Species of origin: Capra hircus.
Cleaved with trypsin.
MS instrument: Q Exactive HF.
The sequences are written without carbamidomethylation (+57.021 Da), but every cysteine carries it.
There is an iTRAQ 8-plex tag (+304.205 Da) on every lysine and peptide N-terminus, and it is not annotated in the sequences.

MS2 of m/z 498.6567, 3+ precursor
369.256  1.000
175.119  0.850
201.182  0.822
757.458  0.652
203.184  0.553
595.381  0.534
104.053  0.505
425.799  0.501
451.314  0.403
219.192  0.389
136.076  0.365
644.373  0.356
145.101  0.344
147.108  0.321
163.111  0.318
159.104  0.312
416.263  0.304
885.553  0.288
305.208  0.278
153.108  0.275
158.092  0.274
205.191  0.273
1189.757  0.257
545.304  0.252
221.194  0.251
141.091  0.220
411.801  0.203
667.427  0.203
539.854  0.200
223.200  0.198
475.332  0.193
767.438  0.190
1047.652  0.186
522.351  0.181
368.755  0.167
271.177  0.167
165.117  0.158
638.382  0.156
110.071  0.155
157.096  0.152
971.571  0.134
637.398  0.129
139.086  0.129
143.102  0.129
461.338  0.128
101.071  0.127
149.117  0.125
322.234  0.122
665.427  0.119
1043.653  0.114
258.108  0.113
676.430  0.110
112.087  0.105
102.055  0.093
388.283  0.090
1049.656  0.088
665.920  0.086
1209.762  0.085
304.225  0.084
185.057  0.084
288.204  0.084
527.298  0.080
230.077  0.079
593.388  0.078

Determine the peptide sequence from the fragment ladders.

The uncharged mass of the precursor at m/z 498.6567 (3+) is 1492.948 Da.

Reading the y ions from the C-terminus, with water plus a proton (19.018) as the start:
y1 175.119: +156.101 = R
y2 288.204: +113.085 = L/I
y3 416.263: +128.059 = Q
y4 545.304: +129.041 = E
y5 644.373: +99.069 = V
y6 757.458: +113.085 = L/I
Between the last y ion and the whole peptide (MH+): 736.50 = K(+304.21) with the terminal +304.21

The match is KLVEQLR (calculated mass 1492.955 Da). The ladders do not distinguish L from I.

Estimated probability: 99%
Interpreted peaks:
mz,ion
175.119,y1
288.204,y2
416.263,y3
545.304,y4
644.373,y5
757.458,y6
369.256,b1++
425.799,b2++
475.332,b3++
539.854,b4++
158.092,y1-NH3
271.177,y2-NH3
527.298,y4-H2O
1189.757,b5-NH3
595.381,b5-NH3++
101.071,immonium Q
102.055,immonium E
112.087,immonium R-NH3